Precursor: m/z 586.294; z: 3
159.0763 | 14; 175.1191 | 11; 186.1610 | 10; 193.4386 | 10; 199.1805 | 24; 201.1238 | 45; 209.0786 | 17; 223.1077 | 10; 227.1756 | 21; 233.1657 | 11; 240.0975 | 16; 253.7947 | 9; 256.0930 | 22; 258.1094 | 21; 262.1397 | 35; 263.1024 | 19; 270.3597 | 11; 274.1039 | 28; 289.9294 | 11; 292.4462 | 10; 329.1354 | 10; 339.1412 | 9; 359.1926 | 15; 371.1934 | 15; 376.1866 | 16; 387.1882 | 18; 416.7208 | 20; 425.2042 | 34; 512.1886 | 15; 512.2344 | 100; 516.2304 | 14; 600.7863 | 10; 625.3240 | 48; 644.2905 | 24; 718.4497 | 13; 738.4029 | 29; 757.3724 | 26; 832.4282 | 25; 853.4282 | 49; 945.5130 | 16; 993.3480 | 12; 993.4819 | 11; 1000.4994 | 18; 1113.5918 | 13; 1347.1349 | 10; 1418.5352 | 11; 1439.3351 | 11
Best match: ASDIEQLFDLISYDK
Chance of being right: 0.99
Other candidates: none
Modified residues: none
Chemical formula: C79H121N17O28
Matched intensity: 70%
Cleavages seen: 12 of 14
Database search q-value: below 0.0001
Taxon: Entamoeba histolytica
Neutral mass: 1755.860 Da
Annotated peaks: y4 (512.2344), y7 (853.4282), y5 (625.3240), internal IS (201.1238), y2 (262.1397), y3 (425.2042), y6 (738.4029), b3 (274.1039), b7 (757.3724), b6 (644.2905), internal LI-28 (199.1805), b3-18 (256.0930), internal EQ (258.1094), internal LI (227.1756), internal FD (263.1024), b4 (387.1882), y8 (1000.4994), internal EQ-18 (240.0975), internal LFD (376.1866), internal IEQ (371.1934), a4 (359.1926), b5 (516.2304), b2 (159.0763), y9 (1113.5918)

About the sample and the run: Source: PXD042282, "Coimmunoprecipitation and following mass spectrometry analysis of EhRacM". Source species: Entamoeba histolytica HM-1:IMSS. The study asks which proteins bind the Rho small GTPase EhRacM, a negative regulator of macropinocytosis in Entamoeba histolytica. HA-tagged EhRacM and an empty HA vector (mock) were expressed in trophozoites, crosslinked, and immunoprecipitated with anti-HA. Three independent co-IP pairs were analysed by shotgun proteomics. Experimental condition: strain: HM-1:IMSS; material: trophozoites; genotype: HA-EhRacM overexpression; treatment: DSP crosslinking; medium: BIS medium; extract: anti-HA co-immunoprecipitation eluate. enzyme=trypsin. Acquisition was done on Orbitrap Fusion Lumos.